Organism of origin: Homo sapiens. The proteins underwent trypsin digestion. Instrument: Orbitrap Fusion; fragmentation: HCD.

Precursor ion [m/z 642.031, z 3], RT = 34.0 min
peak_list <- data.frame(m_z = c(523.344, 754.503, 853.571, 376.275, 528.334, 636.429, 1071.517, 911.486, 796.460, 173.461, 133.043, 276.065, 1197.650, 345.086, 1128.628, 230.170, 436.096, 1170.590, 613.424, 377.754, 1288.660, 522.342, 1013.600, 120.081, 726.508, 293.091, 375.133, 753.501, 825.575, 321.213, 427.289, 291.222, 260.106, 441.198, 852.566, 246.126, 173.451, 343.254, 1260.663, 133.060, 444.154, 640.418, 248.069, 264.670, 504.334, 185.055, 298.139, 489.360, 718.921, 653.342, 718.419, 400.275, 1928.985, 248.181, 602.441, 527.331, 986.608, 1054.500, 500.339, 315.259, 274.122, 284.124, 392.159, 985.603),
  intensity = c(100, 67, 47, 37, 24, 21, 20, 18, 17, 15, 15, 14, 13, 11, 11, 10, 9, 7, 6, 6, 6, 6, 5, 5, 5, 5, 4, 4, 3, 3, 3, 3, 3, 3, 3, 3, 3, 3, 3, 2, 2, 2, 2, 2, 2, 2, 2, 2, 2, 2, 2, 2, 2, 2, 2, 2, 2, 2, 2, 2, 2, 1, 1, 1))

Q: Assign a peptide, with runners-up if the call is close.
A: {"[+229.1629]-IGQLLVC[+57.0215]N[+0.9840]C[+57.0215]IFK[+229.1629]": 0.99}

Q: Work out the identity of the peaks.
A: 120.08 Imm-F | 133.04 Imm-C(cam) | 230.17 tag ion | 246.13 internal-C[+57.0215]I-CO | 248.07 internal-C[+57.0215]N[+0.9840]-CO | 260.11 internal-VC[+57.0215] | 274.12 internal-C[+57.0215]I | 276.07 internal-C[+57.0215]N[+0.9840] | 315.26 a1 | 343.25 b1 | 375.13 internal-VC[+57.0215]N[+0.9840] | 376.28 y1 | 400.28 b2 | 436.10 internal-C[+57.0215]N[+0.9840]C[+57.0215] | 500.34 a3 | 523.34 y2 | 528.33 b3 | 636.43 y3 | 726.51 a5 | 754.50 b5 | 796.46 y4 | 825.58 a6 | 853.57 b6 | 911.49 y5 | 985.60 a7 | 986.61 a7 isotope | 1013.60 b7 | 1054.50 y6-NH3 | 1071.52 y6 | 1128.63 b8 | 1170.59 y7 | 1260.66 a9 | 1288.66 b9

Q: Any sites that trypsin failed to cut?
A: No.

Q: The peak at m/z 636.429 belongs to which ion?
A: The signal at m/z 636.429 is annotated y3: the last 3 residues (IFK), charge 1+.

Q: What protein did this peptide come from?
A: Protein-glutamine gamma-glutamyltransferase 4 (TGM4, P49221), residues 599 to 610.

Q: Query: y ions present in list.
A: y1, y2, y3, y4, y5, y6 and y7.